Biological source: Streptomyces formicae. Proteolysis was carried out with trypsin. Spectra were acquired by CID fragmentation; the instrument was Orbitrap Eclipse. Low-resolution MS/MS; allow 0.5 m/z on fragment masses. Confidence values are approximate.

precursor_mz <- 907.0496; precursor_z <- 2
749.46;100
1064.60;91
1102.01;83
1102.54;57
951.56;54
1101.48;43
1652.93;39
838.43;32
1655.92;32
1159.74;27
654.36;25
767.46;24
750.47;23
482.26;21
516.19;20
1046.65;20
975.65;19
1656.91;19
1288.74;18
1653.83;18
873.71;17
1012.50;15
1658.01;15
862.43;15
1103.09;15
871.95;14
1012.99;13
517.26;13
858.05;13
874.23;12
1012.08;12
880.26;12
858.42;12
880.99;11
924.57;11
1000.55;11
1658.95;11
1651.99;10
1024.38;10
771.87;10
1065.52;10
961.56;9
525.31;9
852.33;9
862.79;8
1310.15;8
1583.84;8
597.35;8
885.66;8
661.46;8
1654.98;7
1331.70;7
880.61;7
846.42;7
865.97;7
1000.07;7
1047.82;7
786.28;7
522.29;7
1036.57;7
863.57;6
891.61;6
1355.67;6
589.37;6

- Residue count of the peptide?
  Its length is 14 residues.

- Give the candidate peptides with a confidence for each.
  (tmtpro)-GYELALIPAVPLPR (very strong, 99%)

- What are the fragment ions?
  482.26 y4, 525.31 b2, 654.36 b3, 749.46 y7, 750.47 y7 iso1, 767.46 b4, 838.43 b5, 862.43 y8, 951.56 b6, 975.65 y9, 1036.57 a7, 1046.65 y10 or b7-H2O, 1064.60 b7, 1065.52 b7 iso1, 1159.74 y11, 1288.74 y12, 1331.70 b10

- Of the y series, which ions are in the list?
  y4, y7, y8, y9, y11 and y12.

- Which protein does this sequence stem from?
  UDP-N-acetylglucosamine--N-acetylmuramyl-(pentapeptide) pyrophosphoryl-undecaprenol N-acetylglucosamine transferase (murG, A0A291Q647), residues 51 to 64.